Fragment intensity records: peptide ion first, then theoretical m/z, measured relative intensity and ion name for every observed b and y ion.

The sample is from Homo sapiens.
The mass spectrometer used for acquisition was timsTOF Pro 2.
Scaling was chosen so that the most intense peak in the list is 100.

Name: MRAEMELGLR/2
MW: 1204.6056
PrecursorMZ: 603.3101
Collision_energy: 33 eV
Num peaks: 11
458.309 9 y4
488.229 36 b4
587.351 49 y5
619.269 9 b5
718.392 11 y6
748.312 19 b6
847.434 50 y7
861.396 61 b7
918.417 100 b8
918.471 28 y8
1031.501 39 b9

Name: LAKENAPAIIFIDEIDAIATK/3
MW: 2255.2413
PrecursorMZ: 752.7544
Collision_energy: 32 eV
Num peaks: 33
248.160 45 y2
319.198 26 y3
398.222 11 b8^2
432.282 43 y4
442.266 60 b4
454.764 72 b9^2
488.253 11 y9^2
503.319 34 y5
511.306 39 b10^2
544.795 71 y10^2
556.309 30 b5
584.840 100 b11^2
618.330 41 y11^2
618.346 73 y6
627.346 58 b6
641.382 58 b12^2
674.872 34 y12^2
698.895 26 b13^2
724.399 16 b7
731.414 12 y13^2
731.430 58 y7
795.436 59 b8
819.959 76 b15^2
860.472 25 y8
908.520 68 b9
975.499 73 y9
1021.604 71 b10
1055.575 11 b20^2
1088.583 93 y10
1168.672 14 b11
1235.652 49 y11
1348.736 41 y12
1461.820 43 y13

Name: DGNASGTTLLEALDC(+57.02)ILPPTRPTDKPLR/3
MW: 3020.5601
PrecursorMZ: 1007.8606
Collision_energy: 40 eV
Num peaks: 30
287.099 68 b3
358.136 100 b4
445.168 22 b5
502.189 27 b6
513.351 46 y4
590.844 29 y10^2
603.237 38 b7
639.370 62 y11^2
695.912 31 y12^2
704.285 41 b8
752.454 7 y13^2
817.369 28 b9
832.469 33 y14^2
889.983 18 y15^2
930.453 14 b10
946.525 47 y16^2
982.043 29 y17^2
982.579 9 y8
1046.565 61 y18^2
1059.495 17 b11
1103.107 65 y19^2
1159.649 17 y20^2
1210.172 45 y21^2
1243.616 19 b13
1260.696 19 y22^2
1289.207 33 y23^2
1332.723 38 y24^2
1358.643 15 b14
1368.242 33 y25^2
1518.674 7 b15

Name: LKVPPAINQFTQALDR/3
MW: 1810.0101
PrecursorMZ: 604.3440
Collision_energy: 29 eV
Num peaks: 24
341.255 84 b3
352.190 82 y6^2
403.230 22 y3
417.266 47 b8^2
425.725 50 y7^2
438.307 47 b4
474.267 80 y4
481.295 49 b9^2
489.754 28 y8^2
602.326 89 y5
603.317 44 y10^2
606.397 67 b6
687.362 49 y12^2
703.373 100 y6
719.481 44 b7
735.889 42 y13^2
785.423 36 y14^2
833.524 10 b8
850.442 89 y7
961.583 14 b9
978.500 11 y8
1092.543 37 y9
1108.651 11 b10
1205.627 21 y10

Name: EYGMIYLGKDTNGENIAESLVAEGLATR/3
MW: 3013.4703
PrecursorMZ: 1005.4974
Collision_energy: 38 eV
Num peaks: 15
293.113 37 b2
347.204 100 y3
350.135 32 b3
460.288 12 y4
517.309 40 y5
646.352 56 y6
717.389 52 y7
757.323 12 b6
816.457 44 y8
980.485 13 y19^2
999.959 32 b18^2
1016.573 12 y10
1043.475 49 b19^2
1145.616 29 y11
1385.641 27 b12

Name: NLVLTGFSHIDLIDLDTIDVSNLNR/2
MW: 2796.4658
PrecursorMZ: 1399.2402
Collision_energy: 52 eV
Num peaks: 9
327.203 100 b3
402.246 20 y3
440.287 54 b4
516.289 39 y4
603.321 46 y5
702.389 77 y6
1259.659 93 y11
1423.794 64 b13
1487.770 16 y13